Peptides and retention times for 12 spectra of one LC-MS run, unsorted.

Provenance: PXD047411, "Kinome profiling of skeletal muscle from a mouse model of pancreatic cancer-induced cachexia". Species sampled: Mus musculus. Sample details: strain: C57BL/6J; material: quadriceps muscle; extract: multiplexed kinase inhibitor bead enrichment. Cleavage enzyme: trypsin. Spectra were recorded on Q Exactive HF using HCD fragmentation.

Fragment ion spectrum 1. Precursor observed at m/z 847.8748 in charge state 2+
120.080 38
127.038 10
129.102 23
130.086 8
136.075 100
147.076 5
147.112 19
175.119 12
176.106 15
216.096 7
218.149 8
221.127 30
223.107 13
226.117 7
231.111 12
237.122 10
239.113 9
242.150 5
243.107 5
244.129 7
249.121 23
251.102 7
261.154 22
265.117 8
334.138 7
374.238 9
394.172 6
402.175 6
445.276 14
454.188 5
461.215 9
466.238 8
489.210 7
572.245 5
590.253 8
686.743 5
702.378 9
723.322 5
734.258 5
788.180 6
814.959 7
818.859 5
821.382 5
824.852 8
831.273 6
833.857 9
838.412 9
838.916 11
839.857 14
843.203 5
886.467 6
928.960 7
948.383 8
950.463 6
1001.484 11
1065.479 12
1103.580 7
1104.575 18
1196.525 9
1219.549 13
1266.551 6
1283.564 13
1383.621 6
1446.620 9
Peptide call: FTYSMDTM(ox)EQALNK
Probability correct: 0.99
Ions assigned:
  147.11 y1
  261.15 y2
  374.24 y3
  445.28 y4
  702.38 y6
  950.46 y8
  1065.48 y9
  1196.53 y10
  1283.56 y11
  1446.62 y12
  249.12 b2
  129.10 y1-H2O
  130.09 y1-NH3
  244.13 y2-NH3
  1001.48 y9-CH4SO
  590.25 y10-NH3²⁺
  1266.55 y11-NH3
  231.11 b2-H2O
  394.17 b3-H2O
  221.13 a2
  223.11 internal YS-CO
  237.12 internal TY-CO
  251.10 internal YS
  265.12 internal TY
  120.08 imm F
  136.08 imm Y
tR = 62.3 min

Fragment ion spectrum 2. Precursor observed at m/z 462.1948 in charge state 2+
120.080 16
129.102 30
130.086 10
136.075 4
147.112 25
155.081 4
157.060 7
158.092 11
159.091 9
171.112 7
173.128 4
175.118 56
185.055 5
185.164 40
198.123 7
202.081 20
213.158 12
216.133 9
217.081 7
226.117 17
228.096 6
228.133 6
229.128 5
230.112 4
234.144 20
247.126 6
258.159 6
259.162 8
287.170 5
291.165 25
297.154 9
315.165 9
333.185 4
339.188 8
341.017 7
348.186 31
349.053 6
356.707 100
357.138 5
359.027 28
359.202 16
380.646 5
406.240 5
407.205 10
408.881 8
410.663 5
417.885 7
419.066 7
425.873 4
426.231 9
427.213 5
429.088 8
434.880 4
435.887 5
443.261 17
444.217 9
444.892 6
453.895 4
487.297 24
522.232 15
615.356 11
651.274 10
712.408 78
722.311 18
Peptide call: SNAEDTMR
Probability correct: 0.99
Ions assigned:
  175.12 y1
  407.21 y3
  522.23 y4
  651.27 y5
  722.31 y6
  202.08 b2
  158.09 y1-NH3
  185.06 b2-NH3
tR = 8.9 min

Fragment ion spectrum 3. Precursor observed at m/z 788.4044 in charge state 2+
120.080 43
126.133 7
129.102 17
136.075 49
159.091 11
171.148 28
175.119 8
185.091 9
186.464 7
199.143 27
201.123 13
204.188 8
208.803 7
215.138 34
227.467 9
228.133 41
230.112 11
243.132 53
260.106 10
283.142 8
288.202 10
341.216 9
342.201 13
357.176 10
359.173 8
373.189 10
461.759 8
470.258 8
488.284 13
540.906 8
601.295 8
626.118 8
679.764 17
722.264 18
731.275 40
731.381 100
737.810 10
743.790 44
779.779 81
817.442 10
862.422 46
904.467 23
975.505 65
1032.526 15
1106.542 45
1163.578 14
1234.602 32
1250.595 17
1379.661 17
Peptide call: LEVQMLMPVSWSR
Probability correct: 0.99
Ions assigned:
  175.12 y1
  731.38 y6
  862.42 y7
  975.51 y8
  1106.54 y9
  1234.60 y10
  243.13 b2
  342.20 b3
  470.26 b4
  601.30 b5
  215.14 a2
  357.18 internal EVQ
  359.17 internal VQM
  373.19 internal QML
  159.09 imm W
Probable co-eluting peptide: VVESMQSTLDAEIR (2+), giving b2 199.14, y2 288.20, y4 488.28, y7 817.44, y8 904.47, y9 1032.53, y11 1250.60
tR = 110.1 min

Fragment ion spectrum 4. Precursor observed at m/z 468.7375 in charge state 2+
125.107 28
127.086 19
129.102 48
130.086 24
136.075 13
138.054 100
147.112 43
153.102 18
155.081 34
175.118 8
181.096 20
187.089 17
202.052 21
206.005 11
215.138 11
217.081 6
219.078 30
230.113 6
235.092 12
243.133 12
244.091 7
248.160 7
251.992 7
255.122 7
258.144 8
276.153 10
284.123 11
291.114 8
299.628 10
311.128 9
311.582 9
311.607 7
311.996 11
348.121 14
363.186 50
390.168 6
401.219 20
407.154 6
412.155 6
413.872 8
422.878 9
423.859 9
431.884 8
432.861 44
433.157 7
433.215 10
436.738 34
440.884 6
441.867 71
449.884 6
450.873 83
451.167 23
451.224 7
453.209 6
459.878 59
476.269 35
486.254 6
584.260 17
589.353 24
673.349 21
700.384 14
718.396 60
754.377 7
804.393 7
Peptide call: AM(ox)EIISEK
Probability correct: 0.99
Ions assigned:
  147.11 y1
  276.15 y2
  363.19 y3
  476.27 y4
  589.35 y5
  718.40 y6
  433.22 y7²⁺
  219.08 b2
  348.12 b3
  129.10 y1-H2O
  130.09 y1-NH3
  258.14 y2-H2O
  700.38 y6-H2O
  401.22 y7-CH4SO²⁺
  155.08 b2-CH4SO
  284.12 b3-CH4SO
  436.74 precursor-CH4SO²⁺
  390.17 internal M(ox)EI
tR = 22.3 min

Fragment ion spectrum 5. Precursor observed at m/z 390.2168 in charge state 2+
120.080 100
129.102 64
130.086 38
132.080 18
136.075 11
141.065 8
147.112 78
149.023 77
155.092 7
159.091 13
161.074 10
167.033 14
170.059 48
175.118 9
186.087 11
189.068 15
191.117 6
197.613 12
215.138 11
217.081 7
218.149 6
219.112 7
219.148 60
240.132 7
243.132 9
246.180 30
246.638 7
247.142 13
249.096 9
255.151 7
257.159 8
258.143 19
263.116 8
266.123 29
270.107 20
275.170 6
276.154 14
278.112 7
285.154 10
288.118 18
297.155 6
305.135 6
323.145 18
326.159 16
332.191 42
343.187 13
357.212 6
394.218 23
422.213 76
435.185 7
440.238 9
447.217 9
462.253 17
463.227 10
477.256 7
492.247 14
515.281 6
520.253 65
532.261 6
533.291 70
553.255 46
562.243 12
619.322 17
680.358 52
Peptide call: VFASEVK
Probability correct: 0.98
Ions assigned:
  147.11 y1
  246.18 y2
  462.25 y4
  533.29 y5
  680.36 y6
  247.14 b2
  129.10 y1-H2O
  130.09 y1-NH3
  357.21 y3-H2O
  515.28 y5-H2O
  258.14 y5-H2O²⁺
  219.15 a2
  270.11 internal ASE-H2O
  288.12 internal ASE
  435.19 internal FASE
  120.08 imm F
tR = 22.6 min

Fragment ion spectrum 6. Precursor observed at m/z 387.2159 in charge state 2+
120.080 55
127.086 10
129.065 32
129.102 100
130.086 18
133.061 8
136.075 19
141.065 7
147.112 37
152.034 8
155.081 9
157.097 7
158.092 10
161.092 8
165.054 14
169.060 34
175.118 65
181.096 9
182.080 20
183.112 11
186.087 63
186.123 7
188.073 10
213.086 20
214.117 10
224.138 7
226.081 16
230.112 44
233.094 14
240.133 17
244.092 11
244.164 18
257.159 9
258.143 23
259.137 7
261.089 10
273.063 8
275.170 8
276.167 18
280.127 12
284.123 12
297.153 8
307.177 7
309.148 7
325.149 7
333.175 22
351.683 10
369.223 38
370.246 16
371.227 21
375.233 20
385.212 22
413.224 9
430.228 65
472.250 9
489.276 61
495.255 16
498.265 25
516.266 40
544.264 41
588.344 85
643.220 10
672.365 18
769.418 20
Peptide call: GQVNVTR
Probability correct: 0.98
Ions assigned:
  175.12 y1
  276.17 y2
  375.23 y3
  489.28 y4
  588.34 y5
  186.09 b2
  498.27 b5
  259.14 y2-NH3
  472.25 y4-NH3
  169.06 b2-NH3
  158.09 a2
  257.16 a3
tR = 9.0 min

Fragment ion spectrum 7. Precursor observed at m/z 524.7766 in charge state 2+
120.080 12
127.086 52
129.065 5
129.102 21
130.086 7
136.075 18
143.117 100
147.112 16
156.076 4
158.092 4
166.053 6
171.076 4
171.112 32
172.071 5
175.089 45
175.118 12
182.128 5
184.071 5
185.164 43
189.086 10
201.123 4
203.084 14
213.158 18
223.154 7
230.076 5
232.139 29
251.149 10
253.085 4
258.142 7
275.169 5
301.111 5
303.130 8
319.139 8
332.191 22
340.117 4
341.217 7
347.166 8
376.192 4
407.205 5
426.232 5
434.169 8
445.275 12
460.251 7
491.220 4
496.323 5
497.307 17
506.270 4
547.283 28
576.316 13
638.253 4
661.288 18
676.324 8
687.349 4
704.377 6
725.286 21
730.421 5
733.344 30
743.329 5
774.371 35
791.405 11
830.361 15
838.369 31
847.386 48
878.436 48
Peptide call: AVSSQMIGQK
Probability correct: 0.99
Ions assigned:
  147.11 y1
  275.17 y2
  332.19 y3
  445.28 y4
  576.32 y5
  704.38 y6
  791.41 y7
  878.44 y8
  171.11 b2
  258.14 b3
  774.37 b8
  129.10 y1-H2O
  130.09 y1-NH3
  687.35 y6-NH3
  143.12 a2
  303.13 internal SSQ
  434.17 internal SSQM
Probable co-eluting peptide: AMNGESLDGR (2+), giving y1 175.12, b2 203.08, y2 232.14, y3 347.17, y4 460.25, y5 547.28, y6 676.32, y7 733.34, y8 847.39
tR = 24.9 min

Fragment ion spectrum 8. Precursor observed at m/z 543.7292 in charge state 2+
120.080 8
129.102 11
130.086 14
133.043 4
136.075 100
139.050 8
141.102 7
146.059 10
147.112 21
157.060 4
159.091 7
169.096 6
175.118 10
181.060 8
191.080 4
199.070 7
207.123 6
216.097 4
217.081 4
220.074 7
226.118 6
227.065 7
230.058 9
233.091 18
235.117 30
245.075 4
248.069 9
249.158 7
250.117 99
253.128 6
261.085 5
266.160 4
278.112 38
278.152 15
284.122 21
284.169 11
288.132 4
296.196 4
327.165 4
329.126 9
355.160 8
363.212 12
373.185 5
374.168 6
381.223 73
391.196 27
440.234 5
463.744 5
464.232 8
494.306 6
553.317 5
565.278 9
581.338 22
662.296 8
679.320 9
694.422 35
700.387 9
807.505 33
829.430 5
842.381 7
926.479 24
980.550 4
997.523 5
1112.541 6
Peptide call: EDYNTWMK
Probability correct: 0.99
Ions assigned:
  147.11 y1
  278.15 y2
  464.23 y3
  565.28 y4
  679.32 y5
  842.38 y6
  245.08 b2
  129.10 y1-H2O
  130.09 y1-NH3
  662.30 y5-NH3
  227.07 b2-H2O
  217.08 a2
  136.08 imm Y
  159.09 imm W
Probable co-eluting peptide: C(cam)SVPADAPEFIQHR (3+), giving y1 175.12, b2 248.07, y3 440.23, y4 553.32, y5 700.39, y6 829.43, y7 926.48, y8 997.52, y9 1112.54
tR = 54.3 min

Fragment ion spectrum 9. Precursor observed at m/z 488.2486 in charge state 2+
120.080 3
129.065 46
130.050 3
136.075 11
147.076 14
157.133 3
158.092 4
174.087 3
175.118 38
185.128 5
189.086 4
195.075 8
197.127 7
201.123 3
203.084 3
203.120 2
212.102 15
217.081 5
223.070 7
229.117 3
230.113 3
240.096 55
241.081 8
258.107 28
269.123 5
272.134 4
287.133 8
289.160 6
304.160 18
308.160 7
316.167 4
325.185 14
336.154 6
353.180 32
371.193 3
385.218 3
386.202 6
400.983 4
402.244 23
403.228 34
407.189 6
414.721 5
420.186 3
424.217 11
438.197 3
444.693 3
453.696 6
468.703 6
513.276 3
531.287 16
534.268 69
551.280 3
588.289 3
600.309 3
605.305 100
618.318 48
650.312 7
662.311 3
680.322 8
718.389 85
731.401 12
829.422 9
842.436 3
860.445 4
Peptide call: EQLAMVER
Probability correct: 0.99
Ions assigned:
  175.12 y1
  304.16 y2
  403.23 y3
  534.27 y4
  605.31 y5
  718.39 y6
  258.11 b2
  371.19 b3
  158.09 y1-NH3
  287.13 y2-NH3
  385.22 y3-H2O
  386.20 y3-NH3
  829.42 y7-NH3
  414.72 y7-H2O²⁺
  240.10 b2-H2O
  241.08 b2-NH3
  353.18 b3-H2O
  424.22 b4-H2O
  230.11 a2
  157.13 internal LA-CO
  185.13 internal LA
  201.12 internal VE-CO
  203.08 internal AM
  229.12 internal VE
  316.17 internal LAM
tR = 37.8 min

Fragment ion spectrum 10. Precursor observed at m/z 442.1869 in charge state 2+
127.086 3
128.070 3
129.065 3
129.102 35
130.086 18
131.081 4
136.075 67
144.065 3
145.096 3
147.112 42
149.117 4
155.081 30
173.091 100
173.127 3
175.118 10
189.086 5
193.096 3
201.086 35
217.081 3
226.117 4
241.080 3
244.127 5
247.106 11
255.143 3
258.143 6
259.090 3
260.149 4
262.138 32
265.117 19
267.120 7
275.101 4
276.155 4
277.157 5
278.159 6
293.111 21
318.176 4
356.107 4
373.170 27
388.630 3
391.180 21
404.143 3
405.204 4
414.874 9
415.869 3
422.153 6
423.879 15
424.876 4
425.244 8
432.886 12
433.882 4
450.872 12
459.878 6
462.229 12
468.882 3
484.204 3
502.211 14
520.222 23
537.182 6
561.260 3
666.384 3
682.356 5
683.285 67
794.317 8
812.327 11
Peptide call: AEYEEDK
Probability correct: 0.99
Ions assigned:
  147.11 y1
  262.14 y2
  391.18 y3
  520.22 y4
  683.29 y5
  812.33 y6
  201.09 b2
  129.10 y1-H2O
  130.09 y1-NH3
  244.13 y2-H2O
  373.17 y3-H2O
  502.21 y4-H2O
  794.32 y6-H2O
  173.09 a2
  241.08 internal EE-H2O
  259.09 internal EE
  265.12 internal EY-CO
  275.10 internal EY-H2O
  293.11 internal EY
  404.14 internal EYE-H2O
  422.15 internal EYE
  537.18 internal YEED
  136.08 imm Y
tR = 7.7 min

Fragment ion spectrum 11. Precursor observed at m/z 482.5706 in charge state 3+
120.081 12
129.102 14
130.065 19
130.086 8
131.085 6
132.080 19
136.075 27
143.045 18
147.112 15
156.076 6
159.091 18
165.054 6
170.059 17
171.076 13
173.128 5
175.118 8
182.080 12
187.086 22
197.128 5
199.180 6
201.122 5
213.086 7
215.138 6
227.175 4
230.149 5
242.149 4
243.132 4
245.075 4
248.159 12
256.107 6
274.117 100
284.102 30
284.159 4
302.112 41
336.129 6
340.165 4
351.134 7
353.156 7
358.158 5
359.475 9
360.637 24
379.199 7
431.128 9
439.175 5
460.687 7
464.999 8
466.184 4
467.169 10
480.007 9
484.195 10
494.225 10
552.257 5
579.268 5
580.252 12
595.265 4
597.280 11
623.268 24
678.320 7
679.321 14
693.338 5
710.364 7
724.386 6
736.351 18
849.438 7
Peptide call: QSHMLLIEDMTK
Probability correct: 0.99
Ions assigned:
  147.11 y1
  248.16 y2
  379.20 y3
  494.23 y4
  623.27 y5
  736.35 y6
  849.44 y7
  353.16 b3
  484.20 b4
  597.28 b5
  710.36 b6
  129.10 y1-H2O
  130.09 y1-NH3
  230.15 y2-H2O
  336.13 b3-NH3
  466.18 b4-H2O
  467.17 b4-NH3
  579.27 b5-H2O
  580.25 b5-NH3
  693.34 b6-NH3
  358.16 internal IED
tR = 63.1 min

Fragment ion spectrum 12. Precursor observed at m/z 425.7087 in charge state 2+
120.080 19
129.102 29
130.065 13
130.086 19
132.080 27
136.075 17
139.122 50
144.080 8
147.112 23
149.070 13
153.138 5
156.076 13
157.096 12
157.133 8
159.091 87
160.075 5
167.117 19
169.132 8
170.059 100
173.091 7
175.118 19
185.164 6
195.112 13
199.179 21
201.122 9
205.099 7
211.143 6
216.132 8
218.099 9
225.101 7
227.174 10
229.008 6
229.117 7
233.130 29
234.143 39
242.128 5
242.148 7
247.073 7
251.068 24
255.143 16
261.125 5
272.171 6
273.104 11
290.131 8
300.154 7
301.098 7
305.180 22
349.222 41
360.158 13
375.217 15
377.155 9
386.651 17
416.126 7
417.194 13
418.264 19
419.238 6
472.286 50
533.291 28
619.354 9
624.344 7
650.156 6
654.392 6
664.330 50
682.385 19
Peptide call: WMDLASK
Probability correct: 0.99
Ions assigned:
  147.11 y1
  234.14 y2
  305.18 y3
  418.26 y4
  533.29 y5
  664.33 y6
  129.10 y1-H2O
  130.09 y1-NH3
  216.13 y2-H2O
  201.12 y4-NH3²⁺
  290.13 a2
  417.19 precursor-NH3²⁺
  300.15 internal DLA
  360.16 internal MDL
  159.09 imm W
tR = 50.2 min